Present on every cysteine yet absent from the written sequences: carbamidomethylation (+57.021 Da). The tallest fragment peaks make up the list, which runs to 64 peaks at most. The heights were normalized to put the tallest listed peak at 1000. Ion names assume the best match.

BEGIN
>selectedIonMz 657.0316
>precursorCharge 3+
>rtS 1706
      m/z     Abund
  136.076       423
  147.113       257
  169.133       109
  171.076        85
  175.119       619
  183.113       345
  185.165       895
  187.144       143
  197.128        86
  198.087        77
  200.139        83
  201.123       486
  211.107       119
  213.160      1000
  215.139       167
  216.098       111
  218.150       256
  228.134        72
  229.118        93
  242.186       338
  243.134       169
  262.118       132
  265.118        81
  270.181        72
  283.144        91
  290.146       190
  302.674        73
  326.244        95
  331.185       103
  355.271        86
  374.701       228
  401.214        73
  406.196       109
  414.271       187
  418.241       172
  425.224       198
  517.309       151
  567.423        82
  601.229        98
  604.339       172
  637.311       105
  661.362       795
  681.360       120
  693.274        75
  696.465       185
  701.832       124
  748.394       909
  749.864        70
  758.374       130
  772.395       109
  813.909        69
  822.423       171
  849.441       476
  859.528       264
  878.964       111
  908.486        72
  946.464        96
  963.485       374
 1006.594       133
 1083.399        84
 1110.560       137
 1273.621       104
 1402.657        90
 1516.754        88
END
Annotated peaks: 175.12 [y1], 290.15 [y2], 418.24 [y3], 517.31 [y4], 604.34 [y5], 302.67 [y5²⁺], 661.36 [y6], 331.19 [y6²⁺], 748.39 [y7], 374.70 [y7²⁺], 849.44 [y8], 425.22 [y8²⁺], 963.49 [y9], 1110.56 [y10], 1273.62 [y11], 637.31 [y11²⁺], 1402.66 [y12], 701.83 [y12²⁺], 758.37 [y13²⁺], 822.42 [y14²⁺], 878.96 [y15²⁺], 213.16 [b2], 326.24 [b3], 567.42 [b5], 696.47 [b6], 859.53 [b7], 1006.59 [b8], 401.21 [y3-NH3], 946.46 [y9-NH3], 749.86 [y13-NH3²⁺], 813.91 [y14-NH3²⁺], 185.17 [a2], 198.09 [NT-H2O internal], 215.14 [LE-CO internal], 216.10 [NT internal], 242.19 [IK internal], 243.13 [LE internal], 262.12 [FN internal], 355.27 [LIK internal], 406.20 [LEY internal], 136.08 [imm(Y)]
Leading candidate: VLIKLEYFNTSGSVKDR - confident
Chemical formula: C89H145N23O27
Precursor error: +2.5 ppm
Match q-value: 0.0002
From protein: cysteine synthase (cysK, C7GAZ8)
Precursor neutral mass: 1968.073 Da

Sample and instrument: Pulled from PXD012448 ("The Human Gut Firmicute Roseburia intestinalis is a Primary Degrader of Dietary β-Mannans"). Material from Roseburia intestinalis L1-82 was analysed. Proteins were cut into peptides with trypsin. Data were collected with HCD fragmentation on Q Exactive.